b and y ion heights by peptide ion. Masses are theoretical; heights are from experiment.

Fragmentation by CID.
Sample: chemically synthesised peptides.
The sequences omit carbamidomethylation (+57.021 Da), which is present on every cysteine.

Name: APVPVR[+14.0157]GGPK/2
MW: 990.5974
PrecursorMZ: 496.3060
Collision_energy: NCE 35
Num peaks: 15
169.0972 13 b2
244.1656 1 y2
268.1656 12 b3
358.2085 3 y4
362.7269 55 y7++
412.2610 22 y8++
423.2532 1 b9++
460.7874 27 y9++
464.2867 14 b5
528.3253 2 y5
627.3937 3 y6
634.4035 2 b6
724.4464 100 y7
748.4464 3 b8
823.5148 14 y8

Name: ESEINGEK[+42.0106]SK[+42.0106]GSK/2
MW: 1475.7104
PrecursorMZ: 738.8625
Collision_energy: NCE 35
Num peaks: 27
234.1448 2 y2
291.1663 21 y3
346.1245 11 b3
424.2296 2 y7++
459.2086 7 b4
461.2718 17 y4
509.7618 14 y9++
548.3038 61 y5
566.3038 15 y10++
573.2515 8 b5
622.2937 6 b11++
630.2729 1 b6
630.8251 12 y11++
665.8097 2 b12++
674.3412 4 y12++
718.4094 47 y6
759.3156 5 b7
847.4520 15 y7
904.4734 89 y8
929.4211 10 b8
1016.4531 3 b9
1018.5164 100 y9
1131.6005 17 y10
1186.5586 9 b10
1243.5801 2 b11
1260.6431 2 y11
1330.6121 6 b12

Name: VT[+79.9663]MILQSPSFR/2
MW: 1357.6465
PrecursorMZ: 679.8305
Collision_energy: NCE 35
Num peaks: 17
281.0897 2 b2
322.1874 2 y2
409.2194 4 y3
412.1302 6 b3
474.2691 1 y8++
506.2722 52 y4
525.2142 29 b4
539.7893 6 y9++
593.3042 100 y5
638.2983 15 b5
721.3628 51 y6
766.3569 23 b6
834.4468 71 y7
853.3889 13 b7
947.5309 11 y8
1078.5714 6 y9
1184.5421 2 b10

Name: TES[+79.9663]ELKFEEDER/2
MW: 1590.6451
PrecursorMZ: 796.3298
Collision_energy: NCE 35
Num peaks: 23
231.0975 3 b2
304.1616 100 y2
398.0959 2 b3
419.1885 10 y3
476.7222 6 y7++
527.1385 3 b4
533.2642 6 y8++
548.2311 15 y4
597.7855 19 y9++
640.2225 5 b5
677.2737 18 y5
681.2847 35 y10++
768.3175 8 b6
824.3421 68 y6
915.3859 5 b7
952.4371 29 y7
1044.4286 6 b8
1065.5211 14 y8
1173.4711 6 b9
1194.5637 15 y9
1288.4980 43 b10
1361.5620 1 y10
1417.5406 2 b11

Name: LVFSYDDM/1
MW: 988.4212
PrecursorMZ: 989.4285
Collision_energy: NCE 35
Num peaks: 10
360.2282 3 b3
380.1122 8 y3
447.2602 7 b4
543.1755 11 y4
610.3235 18 b5
630.2076 33 y5
725.3505 47 b6
777.2760 100 y6
840.3774 86 b7
876.3444 3 y7

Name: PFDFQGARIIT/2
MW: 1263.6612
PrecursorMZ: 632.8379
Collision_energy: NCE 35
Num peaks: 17
233.1496 2 y2
245.1284 5 b2
360.1554 16 b3
460.2247 26 b8++
502.3347 19 y4
507.2238 8 b4
516.7667 98 b9++
573.3719 100 y5
692.3038 1 b6
758.4519 13 y7
763.3409 3 b7
905.5203 12 y8
919.4421 9 b8
1020.5472 21 y9
1032.5261 22 b9
1145.6102 3 b10
1167.6157 4 y10

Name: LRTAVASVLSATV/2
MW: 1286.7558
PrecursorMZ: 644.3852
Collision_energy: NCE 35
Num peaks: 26
219.1339 11 y2
270.1924 2 b2
290.1711 2 y3
371.2401 2 b3
377.2031 4 y4
399.7452 2 b8++
442.2773 5 b4
456.2873 6 b9++
490.2871 15 y5
499.8033 8 b10++
535.3218 13 b11++
541.3456 21 b5
585.8457 100 b12++
587.8431 5 y12++
589.3555 4 y6
612.3828 17 b6
676.3876 3 y7
699.4148 6 b7
747.4247 5 y8
798.4832 24 b8
846.4931 1 y9
911.5673 39 b9
998.5993 13 b10
1018.5779 1 y11
1069.6365 43 b11
1170.6841 1 b12